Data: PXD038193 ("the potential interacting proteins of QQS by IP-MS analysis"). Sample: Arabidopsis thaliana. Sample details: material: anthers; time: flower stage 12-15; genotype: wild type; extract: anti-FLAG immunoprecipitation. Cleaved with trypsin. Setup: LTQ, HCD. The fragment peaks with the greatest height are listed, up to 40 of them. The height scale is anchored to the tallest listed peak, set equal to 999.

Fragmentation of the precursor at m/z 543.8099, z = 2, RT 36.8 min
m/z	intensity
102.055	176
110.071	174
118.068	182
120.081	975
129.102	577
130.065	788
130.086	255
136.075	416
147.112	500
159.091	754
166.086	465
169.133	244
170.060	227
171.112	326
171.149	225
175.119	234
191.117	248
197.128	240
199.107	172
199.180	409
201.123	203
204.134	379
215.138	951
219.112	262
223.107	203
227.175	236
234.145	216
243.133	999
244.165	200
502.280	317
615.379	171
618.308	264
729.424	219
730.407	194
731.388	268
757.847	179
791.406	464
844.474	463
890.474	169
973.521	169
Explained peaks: y1 147.112; y5 618.308; y6 731.388; y7 844.474; y8 973.521; b2 243.133; y1-H2O 129.102; y1-NH3 130.086; a2 215.138; E immonium 102.055
What it could be:
- LELIDDLQK | highly likely
Modifications: none
Theoretical neutral mass: 1085.5968 Da
Intensity explained: 33%
Bond coverage: 5 of 8
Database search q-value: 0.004
Precursor neutral mass: 1085.605 Da